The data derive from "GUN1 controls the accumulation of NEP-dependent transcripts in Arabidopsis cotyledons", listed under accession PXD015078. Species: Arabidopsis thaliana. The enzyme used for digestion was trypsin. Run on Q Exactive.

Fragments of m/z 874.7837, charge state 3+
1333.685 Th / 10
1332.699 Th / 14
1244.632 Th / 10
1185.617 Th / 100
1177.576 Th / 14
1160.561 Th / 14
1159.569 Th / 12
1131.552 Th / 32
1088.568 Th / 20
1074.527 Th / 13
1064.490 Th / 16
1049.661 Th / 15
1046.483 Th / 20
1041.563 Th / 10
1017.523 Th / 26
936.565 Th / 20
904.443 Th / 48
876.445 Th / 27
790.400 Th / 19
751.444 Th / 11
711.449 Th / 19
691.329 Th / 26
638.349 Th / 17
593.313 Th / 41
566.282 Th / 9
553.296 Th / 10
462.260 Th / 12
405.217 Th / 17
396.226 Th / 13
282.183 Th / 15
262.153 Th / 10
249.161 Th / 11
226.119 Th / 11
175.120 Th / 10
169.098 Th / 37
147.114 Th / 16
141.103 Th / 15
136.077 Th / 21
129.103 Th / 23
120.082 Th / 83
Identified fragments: y1 +K at 147.114 | y4 +S[+27.9949]VT at 462.260 | y6 +ND at 691.329 | y7 +V at 790.400 | y8 +N at 904.443 | y9 +I at 1017.523 | y10 +A at 1088.568 | y11 +P at 1185.617 | y11(2+) at 593.313 | y12 +F at 1332.699 | b3 +LYQ at 405.217 | b9 at 1064.490 | b10 +L at 1177.576 | y1-H2O at 129.103 | b9-H2O at 1046.483 | b10-H2O at 1159.569 | b10-NH3 at 1160.561 | a2 at 249.161 | internal-PA-CO at 141.103 | internal-PA at 169.098 | internal-PAI at 282.183 | internal-PAIN at 396.226 | imm. F at 120.082 | imm. Y at 136.077
Interpretation: LYQMQQNGTLLFPAINVNDS[+27.9949]VTK
Est. probability: 0.65
Close rivals: LYQMQQNGTLLFPAINVNDSVT[+27.9949]K - 0.20
Observed mass: 2621.329 Da